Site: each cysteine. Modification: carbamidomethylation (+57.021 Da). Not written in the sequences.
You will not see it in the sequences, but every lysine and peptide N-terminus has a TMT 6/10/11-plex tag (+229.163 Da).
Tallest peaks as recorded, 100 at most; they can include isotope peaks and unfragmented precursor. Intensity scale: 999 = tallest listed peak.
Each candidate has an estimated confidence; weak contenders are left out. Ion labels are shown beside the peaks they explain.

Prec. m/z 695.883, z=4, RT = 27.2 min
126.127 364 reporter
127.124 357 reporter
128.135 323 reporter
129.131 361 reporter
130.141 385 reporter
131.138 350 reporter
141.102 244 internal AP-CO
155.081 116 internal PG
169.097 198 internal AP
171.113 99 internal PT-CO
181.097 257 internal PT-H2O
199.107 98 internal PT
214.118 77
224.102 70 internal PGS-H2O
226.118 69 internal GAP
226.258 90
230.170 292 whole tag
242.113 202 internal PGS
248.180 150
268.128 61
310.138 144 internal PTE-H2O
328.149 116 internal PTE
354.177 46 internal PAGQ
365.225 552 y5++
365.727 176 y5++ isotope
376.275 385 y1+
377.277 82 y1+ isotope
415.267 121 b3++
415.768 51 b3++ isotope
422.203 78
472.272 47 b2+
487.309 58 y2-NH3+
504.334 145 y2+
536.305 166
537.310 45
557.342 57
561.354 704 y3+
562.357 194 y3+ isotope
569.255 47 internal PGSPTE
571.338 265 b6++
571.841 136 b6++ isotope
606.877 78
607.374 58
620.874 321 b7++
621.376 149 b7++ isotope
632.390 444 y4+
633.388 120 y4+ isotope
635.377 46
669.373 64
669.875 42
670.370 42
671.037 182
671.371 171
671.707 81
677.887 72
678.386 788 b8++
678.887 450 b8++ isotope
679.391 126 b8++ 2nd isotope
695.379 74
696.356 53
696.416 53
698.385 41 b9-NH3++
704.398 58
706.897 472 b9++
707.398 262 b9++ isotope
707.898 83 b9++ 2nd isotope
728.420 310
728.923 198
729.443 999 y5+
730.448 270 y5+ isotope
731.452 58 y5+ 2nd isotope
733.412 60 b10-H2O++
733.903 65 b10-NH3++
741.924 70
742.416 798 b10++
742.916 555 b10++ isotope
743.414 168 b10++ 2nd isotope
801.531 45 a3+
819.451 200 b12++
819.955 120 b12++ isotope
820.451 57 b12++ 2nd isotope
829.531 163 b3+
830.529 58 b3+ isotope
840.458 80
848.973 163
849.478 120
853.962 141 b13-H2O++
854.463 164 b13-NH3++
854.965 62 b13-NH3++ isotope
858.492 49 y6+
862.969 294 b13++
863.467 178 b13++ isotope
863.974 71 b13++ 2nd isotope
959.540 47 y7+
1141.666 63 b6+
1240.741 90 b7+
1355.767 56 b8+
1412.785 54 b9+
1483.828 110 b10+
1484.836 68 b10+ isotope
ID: NQKPSQVN(deam)GAPGSPTEPAGQK
Reliability: 0.99
Could also be: nothing close
PTMs: deamidation on N8
Chemical formula: C111[13C]12H201N30[15N]3O39
Explained intensity: 85%
Bond coverage: 16 of 20
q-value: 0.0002
Protein: Myb-binding protein 1A (MYBBP1A, Q9BQG0)
Location: 1255-1275
Precursor neutral mass: 2779.503 Da
Stretches of unproven order: N1-Q2, P4-Q6, P11-G12

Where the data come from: Sample: Homo sapiens. Sample conditions: strain: SaOS-2; material: osteosarcoma cells; tmt mix: MST4 overexpression and empty vector control, three replicates each. The protein sample was treated with trypsin for digestion. The instrument in this experiment was Orbitrap Fusion; ions were fragmented by HCD.